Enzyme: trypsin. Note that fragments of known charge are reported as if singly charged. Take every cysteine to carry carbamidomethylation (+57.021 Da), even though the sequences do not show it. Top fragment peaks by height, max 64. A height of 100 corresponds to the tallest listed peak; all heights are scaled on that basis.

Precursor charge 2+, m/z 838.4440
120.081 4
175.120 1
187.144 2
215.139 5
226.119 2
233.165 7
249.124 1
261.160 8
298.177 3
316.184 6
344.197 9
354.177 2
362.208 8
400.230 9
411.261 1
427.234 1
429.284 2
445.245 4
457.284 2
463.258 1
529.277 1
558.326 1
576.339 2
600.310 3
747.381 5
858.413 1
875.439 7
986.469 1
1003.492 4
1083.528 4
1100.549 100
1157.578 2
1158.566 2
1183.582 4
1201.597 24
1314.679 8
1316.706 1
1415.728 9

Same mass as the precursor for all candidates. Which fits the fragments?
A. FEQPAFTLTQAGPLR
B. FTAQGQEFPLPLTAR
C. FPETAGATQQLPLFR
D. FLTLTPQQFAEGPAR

Answer: D
Counting the matched b and y ions gives 1 for A, 2 for B, 1 for C and 14 for D.

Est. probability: 99%
Peak identities: y10 (1100.549), y11 (1201.597), y13 (1415.728), b3-H2O (344.197), y4 (400.230), b2 (261.160), b3 (362.208), y12 (1314.679), a2 (233.165), y8 (875.439), internal LT (215.139), y7 (747.381), immonium F (120.081), y10-NH3 (1083.528), y9 (1003.492), y11-H2O (1183.582), y6 (600.310), internal LT-CO (187.144), internal PQ (226.119), b4-H2O (457.284), internal PQQ (354.177), b5 (576.339), y8-NH3 (858.413), b5-H2O (558.326), y1 (175.120), y9-NH3 (986.469), y5 (529.277)